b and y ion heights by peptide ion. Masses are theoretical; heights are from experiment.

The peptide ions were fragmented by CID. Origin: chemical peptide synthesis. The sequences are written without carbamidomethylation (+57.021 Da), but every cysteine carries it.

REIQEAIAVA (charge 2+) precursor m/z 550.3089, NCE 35
189.123/0.02 (y2)
260.160/0.02 (y3)
420.732/0.04 (b7²⁺)
456.251/0.37 (b8²⁺)
505.785/1.00 (b9²⁺)
840.457/0.05 (b7)
911.495/0.13 (b8)

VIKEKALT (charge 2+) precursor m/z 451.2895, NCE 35
213.160/0.23 (b2)
233.150/0.04 (y2)
304.187/0.04 (y3)
341.255/0.06 (b3)
345.213/0.71 (y6²⁺)
391.760/0.46 (b7²⁺)
401.755/0.23 (y7²⁺)
432.282/0.10 (y4)
470.297/0.04 (b4)
561.324/0.29 (y5)
598.392/0.04 (b5)
669.429/0.04 (b6)
689.419/1.00 (y6)
782.513/0.12 (b7)
802.503/0.04 (y7)

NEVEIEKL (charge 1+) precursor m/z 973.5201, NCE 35
343.161/0.50 (b3)
389.239/0.16 (y3)
472.204/1.00 (b4)
502.324/0.36 (y4)
585.288/0.65 (b5)
631.366/0.27 (y5)
714.330/0.84 (b6)
730.435/0.54 (y6)
842.425/0.19 (b7)
859.477/0.07 (y7)

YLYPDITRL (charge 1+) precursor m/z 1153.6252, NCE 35
389.251/0.22 (y3)
440.218/0.02 (b3)
502.335/1.00 (y4)
617.362/0.04 (y5)
652.298/0.04 (b5)
714.414/0.18 (y6)
765.382/0.07 (b6)
866.429/0.02 (b7)
877.478/0.13 (y7)
990.562/0.05 (y8)
1022.531/0.45 (b8)

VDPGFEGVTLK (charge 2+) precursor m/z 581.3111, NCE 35
215.103/0.01 (b2)
474.263/1.00 (y9²⁺)
531.777/0.02 (y10²⁺)
646.377/0.01 (y6)
947.520/0.06 (y9)

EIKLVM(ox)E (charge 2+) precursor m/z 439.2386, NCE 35
148.060/0.27 (y1)
243.134/0.03 (b2)
295.096/1.00 (y2)
365.712/0.02 (b6²⁺)
371.229/0.01 (b3)
374.717/0.05 (y6²⁺)
394.164/0.10 (y3)
507.248/0.04 (y4)
583.381/0.05 (b5)
635.343/0.24 (y5)
730.417/0.05 (b6)

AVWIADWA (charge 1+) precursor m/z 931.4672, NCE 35
357.192/0.02 (b3)
470.276/0.05 (b4)
541.313/0.07 (b5)
575.282/0.04 (y5)
656.340/0.15 (b6)
761.362/0.11 (y6)
842.420/1.00 (b7)
860.430/0.02 (y7)

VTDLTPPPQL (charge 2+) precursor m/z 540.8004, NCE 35
201.123/0.45 (b2)
357.213/0.03 (y3)
454.266/0.02 (y4)
652.366/0.03 (y6)
765.451/0.03 (y7)
880.477/1.00 (y8)
981.525/0.10 (y9)

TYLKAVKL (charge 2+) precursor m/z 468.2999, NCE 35
260.197/0.14 (y2)
265.118/0.59 (b2)
336.244/0.10 (y6²⁺)
359.265/0.06 (y3)
378.202/0.10 (b3)
402.753/0.23 (b7²⁺)
417.776/0.14 (y7²⁺)
430.302/0.20 (y4)
506.297/0.04 (b4)
558.397/0.33 (y5)
577.334/0.06 (b5)
671.481/1.00 (y6)
676.403/0.43 (b6)
804.498/0.13 (b7)
834.545/0.03 (y7)

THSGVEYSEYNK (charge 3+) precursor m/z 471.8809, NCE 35
147.113/0.02 (y1)
239.114/0.06 (b2)
241.622/0.02 (b5²⁺)
261.156/0.05 (y2)
277.134/0.02 (y4²⁺)
306.143/0.37 (b6²⁺)
320.650/0.28 (y5²⁺)
383.167/0.03 (b4)
387.674/0.78 (b7²⁺)
402.182/1.00 (y6²⁺)
424.219/0.49 (y3)
431.190/0.43 (b8²⁺)
482.236/0.41 (b5)
495.712/0.29 (b9²⁺)
553.262/0.42 (y4)
577.243/0.08 (b10²⁺)
588.264/0.01 (y10²⁺)
611.278/0.74 (b6)
634.265/0.21 (b11²⁺)
640.294/0.65 (y5)
774.342/0.22 (b7)
803.357/0.36 (y6)
861.374/0.02 (b8)

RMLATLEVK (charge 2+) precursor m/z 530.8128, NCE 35
246.181/0.31 (y2)
375.224/0.02 (y3)
401.233/0.01 (b3)
408.226/0.02 (b7²⁺)
472.270/0.04 (b4)
488.308/0.02 (y4)
573.318/0.07 (b5)
589.356/0.01 (y5)
660.393/0.01 (y6)
686.402/0.15 (b6)
773.477/0.01 (y7)
815.444/1.00 (b7)
904.517/0.03 (y8)
914.513/0.27 (b8)

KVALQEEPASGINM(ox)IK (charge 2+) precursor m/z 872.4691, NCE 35
299.208/0.03 (b3)
407.232/0.03 (y3)
412.292/0.07 (b4)
521.275/0.09 (y4)
540.350/0.08 (b5)
634.359/0.04 (y5)
666.827/0.02 (y12²⁺)
669.393/0.18 (b6)
691.381/0.11 (y6)
723.369/0.03 (y13²⁺)
742.874/0.18 (b14²⁺)
758.887/0.03 (y14²⁺)
778.413/0.15 (y7)
798.436/0.54 (b7)
799.416/0.29 (b15²⁺)
808.422/0.22 (y15²⁺)
849.450/0.06 (y8)
895.488/0.01 (b8)
946.503/1.00 (y9)
966.525/0.10 (b9)
1053.557/0.08 (b10)
1075.545/0.28 (y10)
1110.579/0.04 (b11)
1204.588/0.31 (y11)
1223.663/0.13 (b12)
1332.646/0.18 (y12)
1337.706/0.05 (b13)
1445.730/0.11 (y13)
1484.741/0.04 (b14)
1516.768/0.10 (y14)
1597.825/0.04 (b15)
1615.836/0.02 (y15)

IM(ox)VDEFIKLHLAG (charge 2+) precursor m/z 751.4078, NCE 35
260.160/0.03 (y3)
261.127/0.24 (b2)
360.195/0.10 (b3)
397.219/0.17 (y4)
449.779/0.01 (y8²⁺)
475.222/0.17 (b4)
510.303/0.15 (y5)
514.300/0.02 (y9²⁺)
553.302/0.01 (b9²⁺)
571.814/0.03 (y10²⁺)
604.265/0.16 (b5)
621.831/0.59 (b10²⁺)
638.398/0.72 (y6)
678.373/0.86 (b11²⁺)
694.866/0.36 (y12²⁺)
713.892/1.00 (b12²⁺)
864.417/0.36 (b7)
898.551/0.30 (y8)
992.512/0.05 (b8)
1027.594/0.22 (y9)
1105.596/0.23 (b9)
1142.620/0.29 (y10)
1241.689/0.43 (y11)
1242.655/0.38 (b10)

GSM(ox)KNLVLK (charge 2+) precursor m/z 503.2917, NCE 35
147.113/0.07 (y1)
260.197/0.16 (y2)
292.096/0.04 (b3)
357.747/0.09 (y6²⁺)
359.265/0.13 (y3)
373.697/0.02 (b7²⁺)
430.239/0.07 (b8²⁺)
431.265/0.33 (y7²⁺)
472.349/1.00 (y4)
474.781/0.09 (y8²⁺)
534.234/0.02 (b5)
586.392/0.16 (y5)
647.318/0.13 (b6)
714.487/0.20 (y6)
746.387/0.16 (b7)
859.471/0.22 (b8)
861.523/0.02 (y7)